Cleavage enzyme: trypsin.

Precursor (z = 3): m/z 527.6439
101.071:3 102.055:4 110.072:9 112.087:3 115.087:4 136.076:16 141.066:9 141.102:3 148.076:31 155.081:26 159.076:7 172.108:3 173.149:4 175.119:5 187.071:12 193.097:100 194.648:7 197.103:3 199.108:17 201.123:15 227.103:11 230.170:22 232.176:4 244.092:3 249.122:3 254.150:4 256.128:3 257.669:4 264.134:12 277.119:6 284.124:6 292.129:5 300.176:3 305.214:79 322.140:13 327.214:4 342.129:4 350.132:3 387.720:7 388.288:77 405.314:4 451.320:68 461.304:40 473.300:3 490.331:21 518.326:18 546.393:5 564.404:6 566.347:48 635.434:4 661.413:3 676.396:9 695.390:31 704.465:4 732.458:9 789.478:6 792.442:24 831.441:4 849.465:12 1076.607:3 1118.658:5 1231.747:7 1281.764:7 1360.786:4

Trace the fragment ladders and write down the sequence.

Precursor neutral mass is 1579.910 Da (m/z 527.6439, charge state 3+).

y series, C-terminal residue first, counted from water plus a proton (19.018):
y1 451.320: +432.302 = K(+304.21)
y2 566.347: +115.027 = D
y3 695.390: +129.043 = E
y4 792.442: +97.052 = P
y5 849.465: +57.023 = G
y6 1281.764: +432.299 = K(+304.21)
Remainder from the last y ion to MH+: 299.15 = a gap consistent with L/I + W

b ladder, starting at 1.007 for a proton, read from the N-terminus:
b ion 187.071: +186.064 = a gap consistent with W, or A + D, or E + G
b ion 732.458: +545.387 = a gap consistent with K(+304.21) + L/I
b ion 789.478: +57.020 = G

The complement of y 1281.764 lies 113.09 from b 187.071: L/I

These singly charged ions give only part of the sequence: <186.064>LK[TMTpro]GPEDK[TMTpro]. L stands for leucine or isoleucine, which have the same mass.

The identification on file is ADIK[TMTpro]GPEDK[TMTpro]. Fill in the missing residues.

AD weighs 186.064, for the gap of 186.064.
The whole peptide comes to 1579.907 Da, against 1579.910 measured.

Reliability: very high, 99%
Peaks accounted for: whole tag (305.21), y1+ (451.32), y2+ (566.35), y3+ (695.39), y4+ (792.44), y5+ (849.47), b2+ (187.07), b4+ (732.46), a2+ (159.08), y4-H2O++ (387.72), y6+ (1281.76), int. GPE (284.12), b5+ (789.48), imm E (102.06), a4+ (704.47), int. PED (342.13)